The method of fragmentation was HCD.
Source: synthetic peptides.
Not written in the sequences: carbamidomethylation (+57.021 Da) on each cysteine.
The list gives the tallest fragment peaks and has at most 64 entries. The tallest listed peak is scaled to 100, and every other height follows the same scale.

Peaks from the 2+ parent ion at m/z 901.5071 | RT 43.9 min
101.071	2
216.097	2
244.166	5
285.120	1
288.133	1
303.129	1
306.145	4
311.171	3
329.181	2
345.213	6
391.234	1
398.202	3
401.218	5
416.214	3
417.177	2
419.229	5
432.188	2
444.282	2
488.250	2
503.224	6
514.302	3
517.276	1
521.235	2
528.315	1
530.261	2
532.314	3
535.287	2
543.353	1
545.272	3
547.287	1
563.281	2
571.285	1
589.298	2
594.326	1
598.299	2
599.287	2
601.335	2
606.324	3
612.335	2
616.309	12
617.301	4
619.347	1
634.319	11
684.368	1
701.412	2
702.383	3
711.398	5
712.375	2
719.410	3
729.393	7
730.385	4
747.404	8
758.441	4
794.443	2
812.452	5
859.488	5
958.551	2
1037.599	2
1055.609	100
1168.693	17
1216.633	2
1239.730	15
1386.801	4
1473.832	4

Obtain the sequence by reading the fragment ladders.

The precursor appears at m/z 901.5071 with charge 2+; its neutral mass is 1801.000 Da.

y ladder as read from the C-terminus, with water plus a proton (19.018) as the base:
y2 244.166: +225.148 = a mass that would fit K + P
y3 345.213: +101.047 = T
y4 444.282: +99.069 = V
y5 543.353: +99.071 = V
y7 701.412: +158.059 = a mass that would fit A + S, or G + T
y8 758.441: +57.029 = G
y9 859.488: +101.047 = T
y10 958.551: +99.063 = V
y11 1055.609: +97.058 = P
y12 1168.693: +113.084 = L/I
y13 1239.730: +71.037 = A
y14 1386.801: +147.071 = F
y15 1473.832: +87.031 = S
End of the y ladder to MH+: 328.17 = residues not identified by this step

b ions, from the N-terminus, starting at a proton (1.007):
b(n) 329.181: +328.174 = residues not identified by this step
b(n) 416.214: +87.033 = S
b(n) 563.281: +147.067 = F
b(n) 634.319: +71.038 = A
b(n) 747.404: +113.085 = L/I

From these steps alone: [328.174 Da]SFALPVTG[158.059 Da]VVT[225.148 Da]. Each L may be isoleucine.

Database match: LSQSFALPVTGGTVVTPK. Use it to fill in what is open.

328.174: LSQ, 328.175 by calculation
158.059: GT, 158.069 by calculation
225.148: PK, 225.148 by calculation
Total: 1800.999 Da calculated, 1801.000 Da from the precursor.

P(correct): 0.99
Ion assignments: 244.166 is y2+ | 345.213 is y3+ | 444.282 is y4+ | 543.353 is y5+ | 701.412 is y7+ | 758.441 is y8+ | 859.488 is y9+ | 958.551 is y10+ | 1055.609 is y11+ | 1168.693 is y12+ | 1239.730 is y13+ | 1386.801 is y14+ | 1473.832 is y15+ | 329.181 is b3+ | 416.214 is b4+ | 563.281 is b5+ | 634.319 is b6+ | 747.404 is b7+ | 1037.599 is y11-H2O+ | 311.171 is b3-H2O+ | 398.202 is b4-H2O+ | 545.272 is b5-H2O+ | 616.309 is b6-H2O+ | 729.393 is b7-H2O+ | 535.287 is a5+ | 606.324 is a6+ | 719.410 is a7+ | 216.097 is internal SQ | 285.120 is internal SQS-H2O | 288.133 is internal SFA-H2O | 303.129 is internal SQS | 306.145 is internal SFA | 419.229 is internal SFAL | 101.071 is Imm-Q